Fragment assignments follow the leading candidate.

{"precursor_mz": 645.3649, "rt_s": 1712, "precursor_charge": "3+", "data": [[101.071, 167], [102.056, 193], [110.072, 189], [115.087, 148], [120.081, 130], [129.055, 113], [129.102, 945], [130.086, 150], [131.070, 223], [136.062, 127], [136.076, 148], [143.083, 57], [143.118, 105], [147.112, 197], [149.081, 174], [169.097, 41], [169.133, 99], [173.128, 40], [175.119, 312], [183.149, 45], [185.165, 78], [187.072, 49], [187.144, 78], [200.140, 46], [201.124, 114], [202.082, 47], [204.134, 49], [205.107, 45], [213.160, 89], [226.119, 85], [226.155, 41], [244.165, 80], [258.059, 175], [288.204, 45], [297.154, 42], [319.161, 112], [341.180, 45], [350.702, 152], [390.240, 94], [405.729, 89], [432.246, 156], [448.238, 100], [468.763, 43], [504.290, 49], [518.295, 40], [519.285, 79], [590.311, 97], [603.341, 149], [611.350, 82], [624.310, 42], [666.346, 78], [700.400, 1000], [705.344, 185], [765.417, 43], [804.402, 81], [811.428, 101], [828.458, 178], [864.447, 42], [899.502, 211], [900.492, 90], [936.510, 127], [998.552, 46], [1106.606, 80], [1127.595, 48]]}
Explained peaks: 175.119: y1, 288.204: y2, 603.341: y5, 700.400: y6, 350.702: y6++, 828.458: y7, 899.502: y8, 998.552: y9, 1127.595: y10, 143.083: b2, 611.350: b6, 936.510: b9, 468.763: b9++, 518.295: b10++, 1106.606: b11, 811.428: y7-NH3, 405.729: y7-H2O++, 115.087: a2, 297.154: int(AQP), 341.180: int(PKD), 666.346: int(PKDPVE), 101.071: imm(Q), 102.056: imm(E)
Sequences that fit:
1) AAKPKDPVEVAQPSEVLR, probability 0.99
Molecular formula: C85H144N24O27
Monoisotopic mass: 1933.0633 Da
Mass error: +5.0 ppm
Explained intensity: 41%
Residues the ladder does not order: K3-D6, P7-V8, S14-V16

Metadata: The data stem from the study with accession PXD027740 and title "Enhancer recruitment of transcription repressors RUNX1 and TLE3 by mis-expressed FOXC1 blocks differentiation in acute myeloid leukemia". The sample derives from Homo sapiens. Sample conditions: strain: Fujioka; material: cultured cells, crosslinked nuclear lysate; clinical group: acute myeloid leukemia; treatment: FOXC1 antibody pull-down; extract: RIME immunoprecipitate. Proteins were proteolysed with trypsin. Spectra from Q Exactive, fragmentation method HCD.